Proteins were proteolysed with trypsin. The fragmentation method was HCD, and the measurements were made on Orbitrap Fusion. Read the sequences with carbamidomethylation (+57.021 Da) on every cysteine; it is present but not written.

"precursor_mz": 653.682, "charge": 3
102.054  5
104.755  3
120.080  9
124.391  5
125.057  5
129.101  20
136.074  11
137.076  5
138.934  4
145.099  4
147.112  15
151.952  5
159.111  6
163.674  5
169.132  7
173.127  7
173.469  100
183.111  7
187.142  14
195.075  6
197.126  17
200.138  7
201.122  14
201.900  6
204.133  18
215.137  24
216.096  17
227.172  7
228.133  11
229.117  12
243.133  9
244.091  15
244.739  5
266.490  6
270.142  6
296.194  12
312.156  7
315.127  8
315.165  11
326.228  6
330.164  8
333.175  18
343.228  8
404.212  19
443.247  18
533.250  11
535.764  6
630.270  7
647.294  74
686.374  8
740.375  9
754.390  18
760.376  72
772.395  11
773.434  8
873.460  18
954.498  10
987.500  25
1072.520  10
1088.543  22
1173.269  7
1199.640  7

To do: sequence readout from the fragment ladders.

Precursor: m/z 653.682; charge: 3+; neutral mass: 1958.024 Da.

Starting from water plus a proton (19.018), the y series reads from the C-terminus:
y1 147.112: +128.094 = K
y2 204.133: +57.021 = G
y3 333.175: +129.042 = E
y4 404.212: +71.037 = A
y5 533.250: +129.038 = E
y6 647.294: +114.044 = N
y7 760.376: +113.082 = L/I
y8 873.460: +113.084 = L/I
y9 987.500: +114.040 = N
y10 1088.543: +101.043 = T
From: last y ion; to: whole peptide (MH+); difference: 870.49 = a gap, not read here

b series (read from the N-terminus; start 1.007, a proton):
b2 215.137: +214.130 = tentatively L/I + T, order unknown
b4 443.247: +228.110 = tentatively D + L/I, or E + V, or M + P, order unknown
b 772.395: +329.148 = a gap, not read here
b 1199.640: +427.245 = a gap, not read here

The complement of y 1088.543 lies 99.10 from b 772.395: V

Partial sequence: {214.130}{228.110}{329.148}VTNLLNEAEGK. L stands for leucine or isoleucine, which have the same mass.

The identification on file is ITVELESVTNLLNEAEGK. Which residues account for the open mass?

- IT: calculated 214.132, observed 214.130
- VE: calculated 228.111, observed 228.110
- LES: calculated 329.159, observed 329.148
Total: 1958.021 Da calculated, 1958.024 Da from the precursor.

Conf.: very high, 99%
Fragment ions:
- imm E, 102.054
- y1-H2O, 129.101
- y1, 147.112
- internal-TV-CO, 173.127
- internal-TV-H2O, 183.111
- a2, 187.142
- b2-H2O, 197.126
- internal-NL-CO, 200.138
- internal-TV, 201.122
- y2, 204.133
- b2, 215.137
- internal-TN, 216.096
- internal-LL, 227.172
- internal-NL, 228.133
- internal-VE, 229.117
- internal-EL, 243.133
- internal-NE, 244.091
- b3-H2O, 296.194
- internal-NEA, 315.127
- y3-H2O, 315.165
- internal-TVE, 330.164
- y3, 333.175
- y4, 404.212
- b4, 443.247
- y5, 533.250
- y6-NH3, 630.270
- y6, 647.294
- b7-H2O, 754.390
- y7, 760.376
- b7, 772.395
- y8, 873.460
- b9-H2O, 954.498
- y9, 987.500
- y10, 1088.543
- b11, 1199.640